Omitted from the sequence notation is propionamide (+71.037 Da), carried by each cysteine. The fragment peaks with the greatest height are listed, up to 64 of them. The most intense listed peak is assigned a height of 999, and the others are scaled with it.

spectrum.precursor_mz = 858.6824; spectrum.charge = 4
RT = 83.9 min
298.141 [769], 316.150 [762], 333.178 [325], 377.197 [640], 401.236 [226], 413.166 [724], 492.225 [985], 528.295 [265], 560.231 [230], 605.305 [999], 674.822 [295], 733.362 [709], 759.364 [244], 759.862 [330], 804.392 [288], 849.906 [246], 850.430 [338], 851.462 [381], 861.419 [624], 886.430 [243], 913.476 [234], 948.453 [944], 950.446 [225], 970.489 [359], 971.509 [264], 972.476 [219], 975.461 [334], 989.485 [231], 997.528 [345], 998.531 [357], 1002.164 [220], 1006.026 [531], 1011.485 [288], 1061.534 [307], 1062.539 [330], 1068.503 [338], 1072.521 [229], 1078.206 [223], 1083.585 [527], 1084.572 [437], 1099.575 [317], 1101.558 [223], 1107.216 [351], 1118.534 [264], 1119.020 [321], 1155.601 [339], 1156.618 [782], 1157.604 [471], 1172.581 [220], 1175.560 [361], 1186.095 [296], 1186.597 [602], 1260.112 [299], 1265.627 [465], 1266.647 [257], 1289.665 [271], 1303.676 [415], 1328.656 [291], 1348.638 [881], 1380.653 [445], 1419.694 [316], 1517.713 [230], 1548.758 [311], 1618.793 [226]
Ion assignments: 377.197 is y3, 492.225 is y4, 605.305 is y5, 733.362 is y6, 804.392 is y7, 861.419 is y8, 948.453 is y9, 1061.534 is y10, 1265.627 is y12, 1380.653 is y13, 1517.713 is y14, 759.364 is y14(2+), 975.461 is y18(2+), 1118.534 is y21(2+), 1260.112 is y24(2+), 1328.656 is y25(2+), 316.150 is b3, 913.476 is b8, 970.489 is b9, 1083.585 is b10, 1186.095 is b22(2+), 298.141 is b3-H2O, 759.862 is y14(2+)+i, 1062.539 is y10+i, 1186.597 is b22(2+)+i
Candidates, best first:
1. LSDLYALHGILTNAGDFLHDGFLSGAQIDMAR (0.99)
Modifications: none
Calculated monoisotopic mass: 3430.6980 Da
Error: +0.7 ppm
Intensity explained: 48%
Organism: Bos taurus
Observed mass: 3430.700 Da
Residues whose order the peaks leave open: L1-D3, L4-L7, T12-A14, G15-L18, G21-F22, M30-R32

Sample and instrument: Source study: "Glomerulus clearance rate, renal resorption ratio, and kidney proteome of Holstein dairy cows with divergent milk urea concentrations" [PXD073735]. Sample: Bos taurus. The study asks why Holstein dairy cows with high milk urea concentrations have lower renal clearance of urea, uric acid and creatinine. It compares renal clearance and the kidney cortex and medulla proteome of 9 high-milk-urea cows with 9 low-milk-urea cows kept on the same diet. Proteins were subjected to digestion with trypsin. Source instrument: Q Exactive HF.